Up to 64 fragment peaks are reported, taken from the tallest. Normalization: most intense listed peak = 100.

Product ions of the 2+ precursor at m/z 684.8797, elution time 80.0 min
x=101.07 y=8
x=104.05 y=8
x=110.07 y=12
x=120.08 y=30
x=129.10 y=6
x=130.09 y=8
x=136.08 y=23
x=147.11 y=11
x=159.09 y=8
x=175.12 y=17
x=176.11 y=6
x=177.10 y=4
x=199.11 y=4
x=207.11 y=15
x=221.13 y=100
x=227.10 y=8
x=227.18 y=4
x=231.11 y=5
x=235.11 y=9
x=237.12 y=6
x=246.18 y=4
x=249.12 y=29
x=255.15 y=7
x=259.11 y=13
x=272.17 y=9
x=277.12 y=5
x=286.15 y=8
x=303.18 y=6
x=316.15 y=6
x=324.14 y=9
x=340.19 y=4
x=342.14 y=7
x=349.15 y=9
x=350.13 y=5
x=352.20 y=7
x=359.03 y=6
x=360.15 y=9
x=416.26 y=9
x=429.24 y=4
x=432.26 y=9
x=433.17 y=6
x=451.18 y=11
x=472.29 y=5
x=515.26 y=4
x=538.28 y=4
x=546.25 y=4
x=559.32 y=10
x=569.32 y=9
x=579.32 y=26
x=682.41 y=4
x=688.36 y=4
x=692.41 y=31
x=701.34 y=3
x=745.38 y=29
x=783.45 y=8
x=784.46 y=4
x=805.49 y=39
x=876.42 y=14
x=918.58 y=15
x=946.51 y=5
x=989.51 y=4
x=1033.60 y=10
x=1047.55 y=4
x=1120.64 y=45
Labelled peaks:
- 175.12: y1
- 303.18: y2
- 416.26: y3
- 579.32: y4
- 692.41: y5
- 805.49: y6
- 918.58: y7
- 1033.60: y8
- 1120.64: y9
- 249.12: b2
- 451.18: b4
- 286.15: y2-NH3
- 231.11: b2-H2O
- 433.17: b4-H2O
- 546.25: b5-H2O
- 221.13: a2
- 207.11: internal FS-CO
- 227.18: internal IL
- 235.11: internal FS
- 316.15: internal SDI
- 429.24: internal SDIL
- 101.07: Q immonium
- 120.08: F immonium
- 136.08: Y immonium
Best candidate: TFSDILLYIQR
Confidence: 0.99
Modifications: none; Calculated mass: 1367.7449 Da; Precursor mass error: -0.0 ppm; Share of listed intensity explained: 61%; Cleavages seen: 9 of 10; Protein match: Eukaryotic translation initiation factor 3 subunit L (eIF3l, Q9VTU4); Protein positions: 306-316; Order taken from the database: T1-F2

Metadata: Origin (species): Drosophila melanogaster. Cleavage enzyme: trypsin. Peptides were fragmented with HCD and the spectra were recorded on Q Exactive.